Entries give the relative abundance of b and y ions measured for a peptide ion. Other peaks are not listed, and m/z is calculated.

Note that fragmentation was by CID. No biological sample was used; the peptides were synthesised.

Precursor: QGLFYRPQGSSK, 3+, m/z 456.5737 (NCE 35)
147.113	2	y1
186.087	2	b2
234.145	4	y2
253.632	1	y5++
299.171	10	b3
302.158	8	y6++
321.177	2	y3
378.198	5	y4
380.209	100	y7++
383.206	1	b6++
431.732	2	b7++
446.240	5	b4
461.741	37	y8++
506.257	2	y5
524.272	1	b9++
535.275	79	y9++
567.788	1	b10++
591.817	23	y10++
603.310	34	y6
609.303	2	b5
611.304	12	b11++
620.328	10	y11++
759.411	2	y7
765.404	2	b6

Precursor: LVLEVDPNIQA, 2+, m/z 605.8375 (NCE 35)
213.160	3	b2
218.114	10	y2
326.244	3	b3
331.198	3	y3
445.241	8	y4
455.286	12	b4
542.293	28	y5
554.355	100	b5
657.320	83	y6
669.382	31	b6
756.389	5	y7
766.435	6	b7
880.477	17	b8
885.431	3	y8
993.562	36	b9
998.515	1	y9
1097.584	1	y10
1121.620	1	b10

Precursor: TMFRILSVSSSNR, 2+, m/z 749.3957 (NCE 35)
233.095	4	b2
289.162	4	y2
325.167	1	y6++
368.683	1	y7++
376.194	7	y3
380.164	4	b3
425.225	1	y8++
425.236	1	b7++
463.226	26	y4
518.286	2	b9++
536.265	36	b4
550.258	34	y5
559.817	14	y10++
605.318	4	b11++
633.352	21	y11++
649.326	31	y6
649.349	31	b5
662.340	5	b12++
698.872	13	y12++
736.358	64	y7
762.433	30	b6
849.442	100	y8
849.465	100	b7
948.534	48	b8
962.527	81	y9
1035.566	23	b9
1118.628	2	y10
1122.598	14	b10
1209.630	11	b11
1323.673	35	b12

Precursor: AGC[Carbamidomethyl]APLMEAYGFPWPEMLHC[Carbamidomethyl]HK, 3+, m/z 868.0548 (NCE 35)
284.172	1	y2
289.096	3	b3
291.134	1	y4++
360.134	4	b4
413.197	1	y6++
444.202	1	y3
457.186	1	b5
526.244	3	y8++
570.270	2	b6
581.261	2	y4
619.284	1	y9++
667.810	8	y10++
694.345	1	y5
701.311	2	b7
741.344	5	y11++
769.855	9	y12++
825.386	13	y6
830.354	3	b8
851.387	8	y13++
886.905	8	y14++
901.391	3	b9
951.427	10	y15++
954.428	1	y7
1016.947	4	y16++
1051.481	3	y8
1064.454	3	b10
1073.489	2	y17++
1079.981	1	b19++
1122.015	100	y18++
1159.996	2	b20++
1228.526	1	b21++
1237.549	3	y20++
1237.561	3	y9
1268.544	2	b12
1334.613	2	y10
1365.597	1	b13
1481.682	1	y11
1538.703	1	y12
1551.676	1	b14
1648.729	1	b15
1701.766	1	y13

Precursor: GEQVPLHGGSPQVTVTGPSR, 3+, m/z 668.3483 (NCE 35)
187.071	1	b2
259.140	1	y5++
262.151	1	y2
308.674	1	y6++
315.130	8	b3
359.198	13	y7++
359.204	13	y3
381.201	1	b7++
408.732	2	y8++
409.711	1	b8++
414.198	10	b4
416.225	57	y4
438.222	1	b9++
472.762	1	y9++
481.738	1	b10++
511.251	1	b5
517.273	100	y5
521.288	30	y10++
530.265	2	b11++
564.804	3	y11++
593.315	1	y12++
594.294	18	b12++
616.341	28	y6
621.826	4	y13++
624.335	1	b6
643.828	30	b13++
690.355	3	y14++
694.352	38	b14++
717.389	48	y7
743.886	78	b15++
746.897	1	y15++
761.394	3	b7
794.410	81	b16++
795.423	97	y16++
816.457	16	y8
818.416	2	b8
822.921	23	b17++
844.958	19	y17++
871.447	1	b18++
875.437	2	b9
908.987	10	y18++
914.963	2	b19++
944.516	3	y9
962.469	22	b10
973.508	1	y19++
1041.569	1	y10
1059.522	1	b11
1128.601	1	y11
1185.622	1	y12
1187.580	2	b12
1242.644	1	y13
1286.649	1	b13
1387.696	1	b14
1486.765	1	b15

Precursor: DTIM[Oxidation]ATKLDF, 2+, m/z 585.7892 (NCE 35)
166.086	6	y1
217.082	4	b2
281.113	25	y2
312.174	12	y5++
330.166	6	b3
389.194	4	b7++
394.197	11	y3
421.210	20	y7++
445.736	7	b8++
477.752	34	y8++
503.250	100	b9++
522.292	21	y4
528.276	5	y9++
548.238	12	b5
623.340	11	y5
649.286	14	b6
694.377	18	y6
777.381	18	b7
841.412	31	y7
890.465	41	b8
954.496	3	y8
1005.492	52	b9
1055.544	1	y9

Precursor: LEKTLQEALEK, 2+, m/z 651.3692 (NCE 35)
243.134	5	b2
276.155	5	y2
293.184	1	b5++
295.163	2	y5++
357.213	1	b6++
359.193	1	y6++
371.229	7	b3
389.239	5	y3
457.253	1	b8++
460.277	12	y4
466.258	1	y8++
472.277	11	b4
530.306	100	y9++
578.316	1	b10++
585.361	12	b5
589.319	11	y5
594.827	16	y10++
713.419	5	b6
717.378	18	y6
830.462	29	y7
842.462	6	b7
913.499	16	b8
931.509	60	y8
1026.583	7	b9
1059.604	17	y9
1155.626	10	b10
1188.647	1	y10

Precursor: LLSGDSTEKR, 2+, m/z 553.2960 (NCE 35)
175.119	5	y1
227.175	12	b2
303.214	28	y2
310.672	2	y5++
314.207	4	b3
368.185	2	y6++
371.229	2	b4
396.696	5	y7++
432.257	2	y3
440.212	100	y8++
466.240	2	b9++
486.256	7	b5
496.754	38	y9++
533.304	5	y4
573.288	1	b6
620.336	19	y5
674.336	1	b7
735.363	6	y6
792.385	16	y7
803.378	10	b8
879.417	83	y8
931.473	3	b9
992.501	2	y9

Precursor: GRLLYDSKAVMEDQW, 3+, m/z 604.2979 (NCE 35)
205.097	6	y1
214.130	1	b2
302.184	1	b5++
327.214	1	b3
333.156	1	y2
403.214	1	b7++
440.298	2	b4
448.183	5	y3
467.261	2	b8++
502.780	8	b9++
547.253	4	y9++
552.314	18	b10++
577.225	5	y4
604.766	1	y10++
617.834	9	b11++
682.356	33	b12++
686.298	1	y11++
708.266	7	y5
718.388	3	b6
739.869	10	b13++
742.840	1	y12++
799.382	1	y13++
803.898	100	b14++
805.420	42	b7
807.334	2	y6
877.433	1	y14++
878.371	1	y7
933.515	2	b8
1004.552	1	b9
1006.466	1	y8
1093.498	1	y9
1103.621	1	b10